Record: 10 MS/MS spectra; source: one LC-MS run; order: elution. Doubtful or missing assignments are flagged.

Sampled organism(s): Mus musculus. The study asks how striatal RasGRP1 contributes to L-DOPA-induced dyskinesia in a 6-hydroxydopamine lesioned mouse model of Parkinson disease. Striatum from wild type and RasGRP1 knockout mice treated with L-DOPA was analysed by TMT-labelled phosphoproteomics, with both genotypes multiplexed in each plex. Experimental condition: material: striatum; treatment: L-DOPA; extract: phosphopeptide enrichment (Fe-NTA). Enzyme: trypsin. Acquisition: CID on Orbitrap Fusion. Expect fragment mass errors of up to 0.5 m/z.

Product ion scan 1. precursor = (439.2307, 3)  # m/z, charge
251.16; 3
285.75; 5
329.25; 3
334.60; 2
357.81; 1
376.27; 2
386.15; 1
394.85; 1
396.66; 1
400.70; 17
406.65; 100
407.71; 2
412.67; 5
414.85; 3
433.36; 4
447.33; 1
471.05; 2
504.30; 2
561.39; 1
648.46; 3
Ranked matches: {"[TMT6plex]-RDS[Phospho]SGGAK[TMT6plex]": 0.98}
Mods: a TMT 6/10/11-plex tag on the N-terminus, phosphorylation on S3 and a TMT 6/10/11-plex tag on K8
Mass error: +0.3 ppm
Explained intensity: 13%
Cleavages seen: 3 of 7
Taxon: Mus musculus
Residues whose order the peaks leave open: R1-D2, G5-K8
Explained peaks:
251.16; 3 "b2++"
285.75; 5 "b3-H3PO4++"
329.25; 3 "b4-H3PO4++"
334.60; 2 "b3++"
357.81; 1 "?"
376.27; 2 "?"
386.15; 1 "?"
394.85; 1 "?"
396.66; 1 "?"
400.70; 17 "?"
406.65; 100 "?"
407.71; 2 "?"
412.67; 5 "?"
414.85; 3 "?"
433.36; 4 "precursor-H2O+++"
447.33; 1 "?"
471.05; 2 "?"
504.30; 2 "?"
561.39; 1 "y4"
648.46; 3 "y5"

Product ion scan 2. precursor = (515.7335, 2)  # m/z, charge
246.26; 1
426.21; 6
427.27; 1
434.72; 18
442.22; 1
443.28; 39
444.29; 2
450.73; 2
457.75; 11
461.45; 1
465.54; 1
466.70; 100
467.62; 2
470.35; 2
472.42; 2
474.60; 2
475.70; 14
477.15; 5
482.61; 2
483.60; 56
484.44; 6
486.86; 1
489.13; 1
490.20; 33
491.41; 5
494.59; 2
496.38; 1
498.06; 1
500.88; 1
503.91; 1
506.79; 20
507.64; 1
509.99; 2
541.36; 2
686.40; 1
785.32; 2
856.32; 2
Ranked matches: {"[TMT6plex]-SGS[Phospho]PM[Oxidation]AR": 0.80, "[TMT6plex]-S[Phospho]GSPM[Oxidation]AR": 0.05}
Taxon: Mus musculus
Explained peaks (best match):
246.26; 1 "?"
426.21; 6 "?"
427.27; 1 "?"
434.72; 18 "?"
442.22; 1 "?"
443.28; 39 "b3-H3PO4"
444.29; 2 "b3-H3PO4 M+1"
450.73; 2 "?"
457.75; 11 "?"
461.45; 1 "?"
465.54; 1 "?"
466.70; 100 "precursor-H3PO4++"
467.62; 2 "?"
470.35; 2 "?"
472.42; 2 "?"
474.60; 2 "?"
475.70; 14 "?"
477.15; 5 "?"
482.61; 2 "?"
483.60; 56 "?"
484.44; 6 "?"
486.86; 1 "?"
489.13; 1 "?"
490.20; 33 "y4"
491.41; 5 "?"
494.59; 2 "?"
496.38; 1 "?"
498.06; 1 "?"
500.88; 1 "?"
503.91; 1 "?"
506.79; 20 "precursor-H2O++"
507.64; 1 "?"
509.99; 2 "?"
541.36; 2 "?"
686.40; 1 "?"
785.32; 2 "b5"
856.32; 2 "?"

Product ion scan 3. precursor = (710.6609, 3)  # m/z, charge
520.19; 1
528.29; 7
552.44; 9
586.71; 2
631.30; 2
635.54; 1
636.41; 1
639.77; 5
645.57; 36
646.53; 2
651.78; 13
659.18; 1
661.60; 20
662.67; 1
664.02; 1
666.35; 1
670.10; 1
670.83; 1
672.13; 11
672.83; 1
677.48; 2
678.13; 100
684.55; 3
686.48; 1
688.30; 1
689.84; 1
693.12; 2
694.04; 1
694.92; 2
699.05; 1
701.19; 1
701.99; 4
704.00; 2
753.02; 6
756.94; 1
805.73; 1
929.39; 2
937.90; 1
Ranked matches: {"[TMT6plex]-TQS[Phospho]PHS[Phospho]PK[TMT6plex]EESER": 0.75, "[TMT6plex]-T[Phospho]QSPHS[Phospho]PK[TMT6plex]EESER": 0.10}
Taxon: Mus musculus
Explained peaks (best match):
520.19; 1 "?"
528.29; 7 "b3-H3PO4"
552.44; 9 "y7++"
586.71; 2 "?"
631.30; 2 "y5-H2O"
635.54; 1 "?"
636.41; 1 "?"
639.77; 5 "?"
645.57; 36 "?"
646.53; 2 "?"
651.78; 13 "?"
659.18; 1 "?"
661.60; 20 "?"
662.67; 1 "?"
664.02; 1 "?"
666.35; 1 "?"
670.10; 1 "?"
670.83; 1 "?"
672.13; 11 "?"
672.83; 1 "?"
677.48; 2 "?"
678.13; 100 "precursor-H3PO4+++"
684.55; 3 "?"
686.48; 1 "?"
688.30; 1 "?"
689.84; 1 "?"
693.12; 2 "?"
694.04; 1 "?"
694.92; 2 "?"
699.05; 1 "?"
701.19; 1 "?"
701.99; 4 "?"
704.00; 2 "?"
753.02; 6 "y10++"
756.94; 1 "?"
805.73; 1 "?"
929.39; 2 "?"
937.90; 1 "?"

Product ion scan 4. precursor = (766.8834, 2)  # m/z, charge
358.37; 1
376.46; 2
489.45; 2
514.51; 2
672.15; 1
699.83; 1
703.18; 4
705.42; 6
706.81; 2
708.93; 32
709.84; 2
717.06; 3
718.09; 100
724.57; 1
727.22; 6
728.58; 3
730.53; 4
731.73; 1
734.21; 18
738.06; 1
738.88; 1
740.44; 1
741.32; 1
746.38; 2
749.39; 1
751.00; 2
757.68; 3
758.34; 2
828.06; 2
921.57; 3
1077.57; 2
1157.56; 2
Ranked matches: {"[TMT6plex]-QSS[Phospho]TDSELK[TMT6plex]": 0.55, "[TMT6plex]-QS[Phospho]STDSELK[TMT6plex]": 0.40}
Taxon: Mus musculus
Explained peaks (best match):
358.37; 1 "?"
376.46; 2 "?"
489.45; 2 "y2"
514.51; 2 "b3-H3PO4"
672.15; 1 "?"
699.83; 1 "?"
703.18; 4 "?"
705.42; 6 "y4"
706.81; 2 "?"
708.93; 32 "?"
709.84; 2 "?"
717.06; 3 "?"
718.09; 100 "precursor-H3PO4++"
724.57; 1 "?"
727.22; 6 "?"
728.58; 3 "?"
730.53; 4 "b5-H3PO4"
731.73; 1 "?"
734.21; 18 "?"
738.06; 1 "?"
738.88; 1 "?"
740.44; 1 "?"
741.32; 1 "?"
746.38; 2 "?"
749.39; 1 "?"
751.00; 2 "?"
757.68; 3 "?"
758.34; 2 "?"
828.06; 2 "?"
921.57; 3 "y6"
1077.57; 2 "y8-H3PO4"
1157.56; 2 "?"

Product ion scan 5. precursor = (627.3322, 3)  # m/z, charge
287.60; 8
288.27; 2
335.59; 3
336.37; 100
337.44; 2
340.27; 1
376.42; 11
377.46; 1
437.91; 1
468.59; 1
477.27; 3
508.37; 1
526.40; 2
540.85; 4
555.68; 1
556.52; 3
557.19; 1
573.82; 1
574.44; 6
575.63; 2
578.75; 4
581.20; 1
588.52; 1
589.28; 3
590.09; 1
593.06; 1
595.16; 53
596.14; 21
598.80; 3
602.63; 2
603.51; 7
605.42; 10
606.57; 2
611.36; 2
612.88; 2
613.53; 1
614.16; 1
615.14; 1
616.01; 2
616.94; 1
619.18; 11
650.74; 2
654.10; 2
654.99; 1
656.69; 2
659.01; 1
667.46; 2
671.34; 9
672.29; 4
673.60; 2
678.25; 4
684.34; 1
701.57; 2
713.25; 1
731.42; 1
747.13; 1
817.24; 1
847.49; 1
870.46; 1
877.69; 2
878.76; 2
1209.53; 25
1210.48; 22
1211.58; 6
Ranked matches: {"[TMT6plex]-TADSVS[Phospho]PLEPPTK[TMT6plex]": 0.85, "[TMT6plex]-TADS[Phospho]VSPLEPPTK[TMT6plex]": 0.10}
Mods: a TMT 6/10/11-plex tag on the N-terminus, phosphorylation on S6 and a TMT 6/10/11-plex tag on K13
Mass error: +0.1 ppm
Explained intensity: 67%
Cleavages seen: 5 of 12
Taxon: Mus musculus
Residues whose order the peaks leave open: T1-V5, S6-E9
Explained peaks (best match):
287.60; 8 "y3++"
288.27; 2 "?"
335.59; 3 "?"
336.37; 100 "y4++"
337.44; 2 "?"
340.27; 1 "?"
376.42; 11 "y1"
377.46; 1 "y1 M+1"
437.91; 1 "?"
468.59; 1 "?"
477.27; 3 "y2"
508.37; 1 "?"
526.40; 2 "?"
540.85; 4 "?"
555.68; 1 "?"
556.52; 3 "?"
557.19; 1 "?"
573.82; 1 "?"
574.44; 6 "y3"
575.63; 2 "y3 M+1"
578.75; 4 "?"
581.20; 1 "?"
588.52; 1 "?"
589.28; 3 "y8++"
590.09; 1 "?"
593.06; 1 "?"
595.16; 53 "precursor-H3PO4+++"
596.14; 21 "?"
598.80; 3 "?"
602.63; 2 "?"
603.51; 7 "?"
605.42; 10 "b9++"
606.57; 2 "?"
611.36; 2 "?"
612.88; 2 "?"
613.53; 1 "?"
614.16; 1 "?"
615.14; 1 "?"
616.01; 2 "?"
616.94; 1 "?"
619.18; 11 "?"
650.74; 2 "?"
654.10; 2 "?"
654.99; 1 "?"
656.69; 2 "?"
659.01; 1 "?"
667.46; 2 "?"
671.34; 9 "y4"
672.29; 4 "y4 M+1"
673.60; 2 "?"
678.25; 4 "?"
684.34; 1 "?"
701.57; 2 "?"
713.25; 1 "?"
731.42; 1 "?"
747.13; 1 "?"
817.24; 1 "?"
847.49; 1 "?"
870.46; 1 "?"
877.69; 2 "?"
878.76; 2 "?"
1209.53; 25 "b9"
1210.48; 22 "b9 M+1"
1211.58; 6 "?"

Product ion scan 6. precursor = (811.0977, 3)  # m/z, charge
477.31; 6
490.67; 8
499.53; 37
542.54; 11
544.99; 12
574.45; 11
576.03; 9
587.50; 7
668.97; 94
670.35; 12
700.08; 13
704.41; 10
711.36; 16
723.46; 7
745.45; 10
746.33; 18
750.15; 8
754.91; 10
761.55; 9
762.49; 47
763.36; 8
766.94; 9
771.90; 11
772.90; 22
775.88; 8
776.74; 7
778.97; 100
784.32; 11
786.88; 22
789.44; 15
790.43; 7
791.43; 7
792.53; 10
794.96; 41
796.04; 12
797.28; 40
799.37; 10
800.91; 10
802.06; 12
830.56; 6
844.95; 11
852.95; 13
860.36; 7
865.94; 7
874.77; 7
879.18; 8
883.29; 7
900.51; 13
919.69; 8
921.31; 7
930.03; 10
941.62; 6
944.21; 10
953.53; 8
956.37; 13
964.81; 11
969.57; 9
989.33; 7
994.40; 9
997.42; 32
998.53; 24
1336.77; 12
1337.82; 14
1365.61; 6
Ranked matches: {"[TMT6plex]-QVLPSGAS[Phospho]HFTPPQTPTK[TMT6plex]": 0.55, "[TMT6plex]-QVLPSGASHFT[Phospho]PPQTPTK[TMT6plex]": 0.25, "[TMT6plex]-QVLPS[Phospho]GASHFTPPQTPTK[TMT6plex]": 0.20}
Taxon: Mus musculus
Explained peaks (best match):
477.31; 6 "y2"
490.67; 8 "?"
499.53; 37 "y7++"
542.54; 11 "?"
544.99; 12 "b9-H3PO4++"
574.45; 11 "y3"
576.03; 9 "?"
587.50; 7 "?"
668.97; 94 "b11-H3PO4++"
670.35; 12 "?"
700.08; 13 "?"
704.41; 10 "?"
711.36; 16 "?"
723.46; 7 "?"
745.45; 10 "?"
746.33; 18 "?"
750.15; 8 "?"
754.91; 10 "?"
761.55; 9 "?"
762.49; 47 "?"
763.36; 8 "?"
766.94; 9 "?"
771.90; 11 "?"
772.90; 22 "?"
775.88; 8 "y11++"
776.74; 7 "?"
778.97; 100 "?"
784.32; 11 "?"
786.88; 22 "?"
789.44; 15 "?"
790.43; 7 "?"
791.43; 7 "?"
792.53; 10 "?"
794.96; 41 "?"
796.04; 12 "?"
797.28; 40 "?"
799.37; 10 "?"
800.91; 10 "?"
802.06; 12 "y12-H2O++"
830.56; 6 "?"
844.95; 11 "?"
852.95; 13 "?"
860.36; 7 "?"
865.94; 7 "?"
874.77; 7 "?"
879.18; 8 "b14++"
883.29; 7 "?"
900.51; 13 "y6"
919.69; 8 "?"
921.31; 7 "?"
930.03; 10 "?"
941.62; 6 "?"
944.21; 10 "?"
953.53; 8 "?"
956.37; 13 "?"
964.81; 11 "?"
969.57; 9 "?"
989.33; 7 "?"
994.40; 9 "?"
997.42; 32 "y7"
998.53; 24 "y7 M+1"
1336.77; 12 "b11-H3PO4"
1337.82; 14 "?"
1365.61; 6 "?"

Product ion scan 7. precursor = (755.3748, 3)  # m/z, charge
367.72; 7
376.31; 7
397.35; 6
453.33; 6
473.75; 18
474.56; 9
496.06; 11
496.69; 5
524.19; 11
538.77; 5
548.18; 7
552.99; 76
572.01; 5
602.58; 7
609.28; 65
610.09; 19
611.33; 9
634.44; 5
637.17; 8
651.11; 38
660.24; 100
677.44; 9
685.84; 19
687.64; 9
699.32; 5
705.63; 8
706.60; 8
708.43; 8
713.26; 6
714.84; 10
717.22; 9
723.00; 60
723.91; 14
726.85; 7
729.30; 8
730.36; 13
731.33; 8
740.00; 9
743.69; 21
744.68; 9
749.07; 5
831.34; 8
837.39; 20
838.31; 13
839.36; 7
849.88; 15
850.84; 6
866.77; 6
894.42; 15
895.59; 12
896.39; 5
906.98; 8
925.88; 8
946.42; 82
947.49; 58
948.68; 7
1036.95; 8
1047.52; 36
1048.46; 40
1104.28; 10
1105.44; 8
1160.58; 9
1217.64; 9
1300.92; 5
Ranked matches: {"[TMT6plex]-S[Phospho]PSGGAAGPLLTPSQSLDGSR": 0.55, "[TMT6plex]-SPS[Phospho]GGAAGPLLTPSQSLDGSR": 0.35}
Taxon: Mus musculus
Explained peaks (best match):
367.72; 7 "?"
376.31; 7 "?"
397.35; 6 "?"
453.33; 6 "?"
473.75; 18 "y9++"
474.56; 9 "?"
496.06; 11 "?"
496.69; 5 "?"
524.19; 11 "y10++"
538.77; 5 "?"
548.18; 7 "?"
552.99; 76 "b10++"
572.01; 5 "?"
602.58; 7 "?"
609.28; 65 "b11++"
610.09; 19 "?"
611.33; 9 "?"
634.44; 5 "y6"
637.17; 8 "y12++"
651.11; 38 "b12-H2O++"
660.24; 100 "b12++"
677.44; 9 "?"
685.84; 19 "y13++"
687.64; 9 "?"
699.32; 5 "b13-H2O++"
705.63; 8 "?"
706.60; 8 "?"
708.43; 8 "b13++"
713.26; 6 "?"
714.84; 10 "y14++"
717.22; 9 "?"
723.00; 60 "precursor-H3PO4+++"
723.91; 14 "?"
726.85; 7 "?"
729.30; 8 "?"
730.36; 13 "?"
731.33; 8 "?"
740.00; 9 "?"
743.69; 21 "?"
744.68; 9 "?"
749.07; 5 "?"
831.34; 8 "y8-H2O"
837.39; 20 "b7"
838.31; 13 "b7 M+1"
839.36; 7 "?"
849.88; 15 "?"
850.84; 6 "?"
866.77; 6 "?"
894.42; 15 "b8"
895.59; 12 "?"
896.39; 5 "?"
906.98; 8 "b17-H2O++"
925.88; 8 "?"
946.42; 82 "y9"
947.49; 58 "y9 M+1"
948.68; 7 "?"
1036.95; 8 "?"
1047.52; 36 "y10"
1048.46; 40 "?"
1104.28; 10 "?"
1105.44; 8 "?"
1160.58; 9 "y11"
1217.64; 9 "b11"
1300.92; 5 "?"

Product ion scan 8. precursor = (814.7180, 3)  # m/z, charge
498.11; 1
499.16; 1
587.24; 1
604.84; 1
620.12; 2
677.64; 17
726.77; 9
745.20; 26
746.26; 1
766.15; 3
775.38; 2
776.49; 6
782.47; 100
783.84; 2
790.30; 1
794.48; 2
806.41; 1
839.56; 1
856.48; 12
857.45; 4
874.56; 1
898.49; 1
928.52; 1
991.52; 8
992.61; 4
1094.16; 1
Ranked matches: {"[TMT6plex]-DLESLS[Phospho]PREDPEMSTALSR": 0.75, "[TMT6plex]-DLES[Phospho]LSPREDPEMSTALSR": 0.10}
Taxon: Mus musculus
Explained peaks (best match):
498.11; 1 "?"
499.16; 1 "?"
587.24; 1 "?"
604.84; 1 "?"
620.12; 2 "?"
677.64; 17 "b10-H3PO4++"
726.77; 9 "b10++"
745.20; 26 "y13++"
746.26; 1 "?"
766.15; 3 "?"
775.38; 2 "?"
776.49; 6 "?"
782.47; 100 "precursor-H3PO4+++"
783.84; 2 "?"
790.30; 1 "?"
794.48; 2 "?"
806.41; 1 "?"
839.56; 1 "?"
856.48; 12 "b6-H3PO4"
857.45; 4 "b6-H3PO4 M+1"
874.56; 1 "?"
898.49; 1 "?"
928.52; 1 "?"
991.52; 8 "y9"
992.61; 4 "y9 M+1"
1094.16; 1 "?"

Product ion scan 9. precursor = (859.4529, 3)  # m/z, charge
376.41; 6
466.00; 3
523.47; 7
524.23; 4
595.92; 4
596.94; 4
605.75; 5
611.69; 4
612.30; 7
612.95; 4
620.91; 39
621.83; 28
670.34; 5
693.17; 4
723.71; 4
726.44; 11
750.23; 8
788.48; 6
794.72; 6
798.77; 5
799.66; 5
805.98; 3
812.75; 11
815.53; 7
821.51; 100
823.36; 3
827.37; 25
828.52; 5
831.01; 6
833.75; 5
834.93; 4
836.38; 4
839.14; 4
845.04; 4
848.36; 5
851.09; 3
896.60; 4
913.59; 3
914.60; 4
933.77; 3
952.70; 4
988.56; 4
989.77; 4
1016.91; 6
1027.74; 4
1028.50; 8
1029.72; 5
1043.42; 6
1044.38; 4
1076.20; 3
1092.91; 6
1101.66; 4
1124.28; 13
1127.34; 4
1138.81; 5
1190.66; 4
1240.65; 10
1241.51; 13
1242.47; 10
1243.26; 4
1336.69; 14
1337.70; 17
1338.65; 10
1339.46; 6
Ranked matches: {"[TMT6plex]-LPAYLATS[Phospho]PIPTEDQFFK[TMT6plex]": 0.65, "[TMT6plex]-LPAYLAT[Phospho]SPIPTEDQFFK[TMT6plex]": 0.15, "[TMT6plex]-LPAY[Phospho]LATSPIPTEDQFFK[TMT6plex]": 0.05}
Taxon: Mus musculus
Explained peaks (best match):
376.41; 6 "y1"
466.00; 3 "?"
523.47; 7 "y2"
524.23; 4 "?"
595.92; 4 "?"
596.94; 4 "?"
605.75; 5 "?"
611.69; 4 "?"
612.30; 7 "?"
612.95; 4 "?"
620.91; 39 "y8++"
621.83; 28 "?"
670.34; 5 "y3"
693.17; 4 "?"
723.71; 4 "?"
726.44; 11 "?"
750.23; 8 "?"
788.48; 6 "?"
794.72; 6 "?"
798.77; 5 "?"
799.66; 5 "?"
805.98; 3 "?"
812.75; 11 "?"
815.53; 7 "?"
821.51; 100 "?"
823.36; 3 "?"
827.37; 25 "?"
828.52; 5 "?"
831.01; 6 "?"
833.75; 5 "?"
834.93; 4 "?"
836.38; 4 "?"
839.14; 4 "?"
845.04; 4 "?"
848.36; 5 "?"
851.09; 3 "?"
896.60; 4 "?"
913.59; 3 "y5"
914.60; 4 "?"
933.77; 3 "?"
952.70; 4 "?"
988.56; 4 "?"
989.77; 4 "?"
1016.91; 6 "?"
1027.74; 4 "b16++"
1028.50; 8 "?"
1029.72; 5 "?"
1043.42; 6 "?"
1044.38; 4 "?"
1076.20; 3 "?"
1092.91; 6 "?"
1101.66; 4 "?"
1124.28; 13 "?"
1127.34; 4 "?"
1138.81; 5 "?"
1190.66; 4 "?"
1240.65; 10 "y8"
1241.51; 13 "?"
1242.47; 10 "?"
1243.26; 4 "?"
1336.69; 14 "b10"
1337.70; 17 "?"
1338.65; 10 "?"
1339.46; 6 "?"

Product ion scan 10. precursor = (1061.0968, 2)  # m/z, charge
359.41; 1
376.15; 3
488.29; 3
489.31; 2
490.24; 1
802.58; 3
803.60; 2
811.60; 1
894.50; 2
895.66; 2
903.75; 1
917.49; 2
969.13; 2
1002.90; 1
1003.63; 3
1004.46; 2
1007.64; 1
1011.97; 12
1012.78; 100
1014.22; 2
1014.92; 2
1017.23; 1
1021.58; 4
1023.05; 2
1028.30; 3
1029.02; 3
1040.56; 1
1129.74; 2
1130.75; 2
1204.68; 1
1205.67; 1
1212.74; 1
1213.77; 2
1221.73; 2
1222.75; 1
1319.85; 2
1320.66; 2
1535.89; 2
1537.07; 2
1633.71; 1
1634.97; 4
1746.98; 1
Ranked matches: {"[TMT6plex]-EEPILT[Phospho]LVDEAIIK[TMT6plex]": 0.99}
Mods: a TMT 6/10/11-plex tag on the N-terminus, phosphorylation on T6 and a TMT 6/10/11-plex tag on K14
Mass error: +0.1 ppm
Explained intensity: 18%
Cleavages seen: 5 of 13
Taxon: Mus musculus
Residues whose order the peaks leave open: E1-E2, I4-V8, E10-I13
Explained peaks:
359.41; 1 "?"
376.15; 3 "y1"
488.29; 3 "b2"
489.31; 2 "?"
490.24; 1 "?"
802.58; 3 "y5"
803.60; 2 "y5 M+1"
811.60; 1 "?"
894.50; 2 "b6-H3PO4"
895.66; 2 "?"
903.75; 1 "?"
917.49; 2 "?"
969.13; 2 "?"
1002.90; 1 "?"
1003.63; 3 "?"
1004.46; 2 "?"
1007.64; 1 "b7-H3PO4"
1011.97; 12 "precursor-H3PO4++"
1012.78; 100 "?"
1014.22; 2 "?"
1014.92; 2 "?"
1017.23; 1 "?"
1021.58; 4 "?"
1023.05; 2 "?"
1028.30; 3 "?"
1029.02; 3 "?"
1040.56; 1 "?"
1129.74; 2 "?"
1130.75; 2 "?"
1204.68; 1 "b8"
1205.67; 1 "?"
1212.74; 1 "y9-H3PO4"
1213.77; 2 "?"
1221.73; 2 "b9-H3PO4"
1222.75; 1 "b9-H3PO4 M+1"
1319.85; 2 "?"
1320.66; 2 "?"
1535.89; 2 "?"
1537.07; 2 "y11"
1633.71; 1 "?"
1634.97; 4 "?"
1746.98; 1 "?"